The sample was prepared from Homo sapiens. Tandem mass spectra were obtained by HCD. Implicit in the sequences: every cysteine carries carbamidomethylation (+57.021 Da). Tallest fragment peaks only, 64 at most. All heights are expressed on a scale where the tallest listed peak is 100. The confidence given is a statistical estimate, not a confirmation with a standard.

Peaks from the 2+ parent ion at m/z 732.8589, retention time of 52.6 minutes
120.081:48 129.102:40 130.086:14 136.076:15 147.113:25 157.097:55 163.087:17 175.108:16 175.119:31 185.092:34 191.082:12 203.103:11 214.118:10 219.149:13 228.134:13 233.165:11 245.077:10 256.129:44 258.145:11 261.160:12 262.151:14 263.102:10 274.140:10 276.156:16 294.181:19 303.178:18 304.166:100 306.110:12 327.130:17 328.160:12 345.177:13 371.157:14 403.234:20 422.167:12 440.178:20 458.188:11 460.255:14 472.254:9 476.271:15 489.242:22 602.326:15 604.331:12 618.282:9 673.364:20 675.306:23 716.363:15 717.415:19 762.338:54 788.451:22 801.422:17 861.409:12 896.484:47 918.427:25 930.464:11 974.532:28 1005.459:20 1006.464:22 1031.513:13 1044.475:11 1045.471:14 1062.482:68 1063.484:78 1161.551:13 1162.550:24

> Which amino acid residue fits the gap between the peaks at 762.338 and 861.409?
Measured gap 99.071 versus residue mass 99.068: a match to valine (V).

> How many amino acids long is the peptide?
15 residues long.

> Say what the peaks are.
[(175.119, "y1 +R"), (303.178, "y3 +GA"), (618.282, "y6 +GEE"), (675.306, "y7 +G"), (762.338, "y8 +S"), (861.409, "y9 +V"), (918.427, "y10 +G"), (1005.459, "y11 +S"), (1062.482, "y12 +G"), (1161.551, "y13 +V"), (157.097, "b1 +[+43.0058]-L"), (304.166, "b2 +F"), (403.234, "b3 +V"), (460.255, "b4 +G"), (1044.475, "y12-H2O"), (129.102, "a1"), (120.081, "imm. F"), (1006.464, "y11 isotope"), (1045.471, "y12-H2O isotope"), (1063.484, "y12 isotope")]

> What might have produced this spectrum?
* [+43.0058]-LFVGSGVSGGEEGAR (98%)

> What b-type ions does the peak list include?
b1, b2, b3 and b4.

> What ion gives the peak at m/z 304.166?
The ion observed at m/z 304.166 is b2. It represents the first 2 residues (LF), charge 1+.

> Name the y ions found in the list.
y1, y3, y6, y7, y8, y9, y10, y11, y12 and y13.